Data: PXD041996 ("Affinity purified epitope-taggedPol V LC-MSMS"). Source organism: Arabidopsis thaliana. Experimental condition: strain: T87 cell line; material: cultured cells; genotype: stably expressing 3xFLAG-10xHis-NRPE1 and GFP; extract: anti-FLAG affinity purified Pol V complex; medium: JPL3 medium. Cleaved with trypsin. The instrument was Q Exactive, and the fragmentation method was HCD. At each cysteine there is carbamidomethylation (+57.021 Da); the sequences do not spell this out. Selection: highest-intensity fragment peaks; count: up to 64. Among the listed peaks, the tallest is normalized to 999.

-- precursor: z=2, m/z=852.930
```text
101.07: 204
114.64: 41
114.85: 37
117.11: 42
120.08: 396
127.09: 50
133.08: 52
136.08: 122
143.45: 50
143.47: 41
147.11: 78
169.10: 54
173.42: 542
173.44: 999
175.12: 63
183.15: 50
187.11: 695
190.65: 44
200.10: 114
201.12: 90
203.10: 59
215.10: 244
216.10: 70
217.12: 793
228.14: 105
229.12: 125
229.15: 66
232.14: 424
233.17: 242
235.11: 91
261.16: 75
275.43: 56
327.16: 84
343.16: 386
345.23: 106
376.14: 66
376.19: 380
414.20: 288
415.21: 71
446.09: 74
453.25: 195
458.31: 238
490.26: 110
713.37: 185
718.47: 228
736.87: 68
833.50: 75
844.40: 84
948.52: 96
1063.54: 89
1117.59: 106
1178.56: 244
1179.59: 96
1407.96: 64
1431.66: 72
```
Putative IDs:
1) DVQALDDDDFILIGR - almost certain
Formula: C74H117N19O27 | Calculated mass: 1703.8366 Da | Bond coverage: 12 of 14 | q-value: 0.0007
Explained peaks:
101.07 → immonium Q
120.08 → immonium F
175.12 → y1
187.11 → a2
215.10 → b2
232.14 → y2
343.16 → b3
345.23 → y3
376.19 → internal-DFI
414.20 → b4
458.31 → y4
718.47 → y6
736.87 → y13-H2O²⁺
833.50 → y7
948.52 → y8
1063.54 → y9
1178.56 → y10